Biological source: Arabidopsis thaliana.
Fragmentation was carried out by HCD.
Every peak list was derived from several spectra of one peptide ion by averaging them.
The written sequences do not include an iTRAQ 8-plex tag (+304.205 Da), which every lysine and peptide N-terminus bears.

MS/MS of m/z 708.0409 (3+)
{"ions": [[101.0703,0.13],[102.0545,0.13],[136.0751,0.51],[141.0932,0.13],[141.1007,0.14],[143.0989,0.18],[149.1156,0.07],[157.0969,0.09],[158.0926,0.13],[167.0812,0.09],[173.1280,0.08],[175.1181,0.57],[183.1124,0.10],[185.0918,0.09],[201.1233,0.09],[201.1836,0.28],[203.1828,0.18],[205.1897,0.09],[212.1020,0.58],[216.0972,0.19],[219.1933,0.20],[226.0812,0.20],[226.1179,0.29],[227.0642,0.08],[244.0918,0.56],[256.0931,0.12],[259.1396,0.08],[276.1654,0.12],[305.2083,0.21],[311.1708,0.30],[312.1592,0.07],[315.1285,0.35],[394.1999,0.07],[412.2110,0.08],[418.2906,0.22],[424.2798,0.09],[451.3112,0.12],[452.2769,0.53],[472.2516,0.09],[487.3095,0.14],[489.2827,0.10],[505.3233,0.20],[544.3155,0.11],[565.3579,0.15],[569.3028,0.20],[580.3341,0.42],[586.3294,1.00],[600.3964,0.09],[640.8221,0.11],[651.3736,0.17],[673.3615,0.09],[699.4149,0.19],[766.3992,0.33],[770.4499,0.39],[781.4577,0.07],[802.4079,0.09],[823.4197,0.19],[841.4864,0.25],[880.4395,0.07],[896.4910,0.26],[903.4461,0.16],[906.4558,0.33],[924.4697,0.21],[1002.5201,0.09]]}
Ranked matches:
1) FQADGTLN[+0.9840]EAAIPNVTR (99%)
Mods: deamidation on N8 | Formula: C85[13C]7H148N25[15N]O31 | Intensity explained: 61% | Backbone bonds with an ion: 12 of 16 | Order taken from the database: L7-E9, P13-V15
Peak annotations: [(175.1181, "y1"), (276.1654, "y2"), (586.3294, "y5"), (699.4149, "y6"), (770.4499, "y7"), (841.4864, "y8"), (452.2769, "b1"), (580.3341, "b2"), (651.3736, "b3"), (766.3992, "b4"), (823.4197, "b5"), (924.4697, "b6"), (158.0926, "y1-NH3"), (259.1396, "y2-NH3"), (472.2516, "y4-NH3"), (569.3028, "y5-NH3"), (906.4558, "b6-H2O"), (424.2798, "a1"), (173.1280, "VT-CO internal"), (183.1124, "VT-H2O internal"), (201.1233, "VT internal"), (212.1020, "PN internal"), (244.0918, "ADG internal"), (311.1708, "PNV internal"), (315.1285, "QAD internal"), (412.2110, "PNVT internal"), (101.0703, "immonium Q"), (102.0545, "immonium E"), (305.2083, "tag ion")]